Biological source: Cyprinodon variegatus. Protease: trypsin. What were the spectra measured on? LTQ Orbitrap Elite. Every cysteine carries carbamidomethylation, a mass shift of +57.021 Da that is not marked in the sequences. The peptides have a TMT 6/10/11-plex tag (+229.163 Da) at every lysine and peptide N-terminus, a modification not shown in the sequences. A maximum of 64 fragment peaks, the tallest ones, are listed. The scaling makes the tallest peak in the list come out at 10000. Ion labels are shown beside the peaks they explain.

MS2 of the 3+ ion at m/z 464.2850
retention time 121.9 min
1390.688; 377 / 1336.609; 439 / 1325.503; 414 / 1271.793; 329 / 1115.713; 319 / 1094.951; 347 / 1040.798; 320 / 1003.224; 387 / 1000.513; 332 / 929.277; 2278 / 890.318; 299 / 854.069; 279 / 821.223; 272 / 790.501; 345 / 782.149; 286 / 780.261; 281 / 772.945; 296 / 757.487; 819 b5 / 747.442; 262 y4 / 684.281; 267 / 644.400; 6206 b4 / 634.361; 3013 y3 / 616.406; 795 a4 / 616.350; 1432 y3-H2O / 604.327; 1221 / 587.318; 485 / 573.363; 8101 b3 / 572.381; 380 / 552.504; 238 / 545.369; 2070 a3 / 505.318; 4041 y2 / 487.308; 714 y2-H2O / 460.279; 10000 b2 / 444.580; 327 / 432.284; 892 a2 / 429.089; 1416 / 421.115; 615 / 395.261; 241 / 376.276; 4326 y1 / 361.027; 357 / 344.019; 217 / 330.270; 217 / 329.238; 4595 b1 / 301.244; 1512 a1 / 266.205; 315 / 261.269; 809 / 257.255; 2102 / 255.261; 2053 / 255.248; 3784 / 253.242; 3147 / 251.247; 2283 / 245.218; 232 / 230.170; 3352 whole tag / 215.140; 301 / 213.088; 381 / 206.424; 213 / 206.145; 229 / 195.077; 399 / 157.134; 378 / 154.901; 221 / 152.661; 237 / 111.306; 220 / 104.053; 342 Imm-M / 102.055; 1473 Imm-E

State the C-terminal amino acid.
Lysine (K).

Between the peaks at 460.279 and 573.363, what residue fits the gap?
That is a gap of 113.084, so it matches leucine or isoleucine (L/I) (residue mass 113.084).

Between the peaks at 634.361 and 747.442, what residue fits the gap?
The spacing comes out at 113.081. That corresponds to leucine or isoleucine (L/I), residue mass 113.084.

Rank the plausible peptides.
VMIALEEK
Chance of being right: 99%

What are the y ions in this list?
y1, y2, y3 and y4.